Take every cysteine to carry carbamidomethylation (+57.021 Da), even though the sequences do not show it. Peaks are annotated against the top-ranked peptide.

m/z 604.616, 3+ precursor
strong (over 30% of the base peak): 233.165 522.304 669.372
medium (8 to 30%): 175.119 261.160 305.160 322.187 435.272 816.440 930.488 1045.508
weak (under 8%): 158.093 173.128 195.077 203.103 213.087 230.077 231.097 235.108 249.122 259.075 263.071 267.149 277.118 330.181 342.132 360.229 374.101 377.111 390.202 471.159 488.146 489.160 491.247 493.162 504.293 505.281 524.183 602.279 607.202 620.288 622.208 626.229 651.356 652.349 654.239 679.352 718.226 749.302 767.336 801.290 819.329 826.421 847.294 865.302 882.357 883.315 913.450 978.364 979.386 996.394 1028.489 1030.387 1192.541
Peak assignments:
y_1-NH3 158.093
y_1 175.119
ET-CO internal 203.103
ET-H2O internal 213.087
DN internal 230.077
ET internal 231.097
a_2 233.165
FS internal 235.108
FE-CO internal 249.122
b_2 261.160
M(+15.99)D internal 263.071
FE internal 277.118
y_2-NH3 305.160
y_2 322.187
M(+15.99)DN internal 377.111
b_3 390.202
y_3 435.272
b_4 491.247
TEM(+15.99)D internal 493.162
y_4-H2O 504.293
y_4-NH3 505.281
y_4 522.304
M(+15.99)DNF internal 524.183
b_5-H2O 602.279
b_5 620.288
y_5-H2O 651.356
y_5-NH3 652.349
y_5 669.372
b_6 767.336
y_6 816.440
b_7 882.357
y_7-NH3 913.450
y_7 930.488
b_8-NH3 979.386
b_8 996.394
y_8-NH3 1028.489
y_8 1045.508
y_9 1192.541
Proposed peptide: LFETEM(+15.99)DNFFSLFR (confident, 99%)
PTMs: oxidation on M6
Chemical formula: C84H118N18O25S
Backbone bonds with an ion: 12 of 13
Protein's organism: Sordaria macrospora
Stretches of unproven order: L1-F2

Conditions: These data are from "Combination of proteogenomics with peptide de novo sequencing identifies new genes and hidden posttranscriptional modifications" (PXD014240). Biological source: Sordaria macrospora. Conditions of this sample: strain: R19027 (wild type); genotype: wild type; genome: PRJNA391581; material: mycelium; time: 7 days; medium: BMM liquid medium; method: trypsin digestion, pH 8. Proteolysis was carried out with trypsin.